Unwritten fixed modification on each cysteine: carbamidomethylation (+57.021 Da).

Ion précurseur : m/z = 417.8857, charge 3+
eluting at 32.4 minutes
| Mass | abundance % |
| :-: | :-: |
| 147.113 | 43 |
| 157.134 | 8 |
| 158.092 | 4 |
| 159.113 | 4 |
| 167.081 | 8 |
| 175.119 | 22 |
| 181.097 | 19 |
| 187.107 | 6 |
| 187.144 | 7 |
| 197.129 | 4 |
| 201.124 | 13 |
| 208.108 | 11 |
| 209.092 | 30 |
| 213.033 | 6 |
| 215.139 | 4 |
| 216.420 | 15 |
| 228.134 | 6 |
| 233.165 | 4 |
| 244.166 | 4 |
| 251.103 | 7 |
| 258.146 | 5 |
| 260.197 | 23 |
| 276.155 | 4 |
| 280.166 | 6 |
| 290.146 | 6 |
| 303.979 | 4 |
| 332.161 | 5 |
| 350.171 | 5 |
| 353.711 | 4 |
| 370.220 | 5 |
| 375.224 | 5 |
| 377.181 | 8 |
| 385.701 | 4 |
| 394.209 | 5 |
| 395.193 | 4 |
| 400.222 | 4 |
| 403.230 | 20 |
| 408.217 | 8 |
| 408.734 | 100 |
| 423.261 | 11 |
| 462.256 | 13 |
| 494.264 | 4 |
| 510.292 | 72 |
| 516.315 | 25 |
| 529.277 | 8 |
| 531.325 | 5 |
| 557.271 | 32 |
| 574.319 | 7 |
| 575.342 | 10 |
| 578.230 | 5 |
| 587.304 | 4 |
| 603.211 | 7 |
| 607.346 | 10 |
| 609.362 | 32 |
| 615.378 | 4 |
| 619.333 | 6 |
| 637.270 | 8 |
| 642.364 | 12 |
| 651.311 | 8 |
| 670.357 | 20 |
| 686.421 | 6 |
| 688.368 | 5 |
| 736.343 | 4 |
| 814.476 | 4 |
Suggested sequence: NADHQAVLLDR
Estimated confidence: 90%
Modifications: none
Molecular formula: C52H86N18O18
Theoretical neutral mass: 1250.6367 Da
Share of listed intensity explained: 13%
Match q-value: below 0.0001
From protein: Nesprin-3 (SYNE3, A0AAA9SDZ4)
Protein's organism: Bos taurus
Observed mass: 1250.635 Da
Order not shown by the fragments: N1-H4
Assigned peaks: y4 = 516.315; y1 = 175.119; y3 = 403.230; b6 = 637.270; y6 = 686.421; y2 = 290.146; a2 = 158.092; y7 = 814.476; y5 = 615.378; b7 = 736.343

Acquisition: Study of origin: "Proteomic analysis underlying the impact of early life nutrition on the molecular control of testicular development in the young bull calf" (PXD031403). Sample source (organism): Bos taurus. Experimental condition: material: testes parenchyma. The digestion used trypsin. MS instrument: Q Exactive | fragmentation: HCD.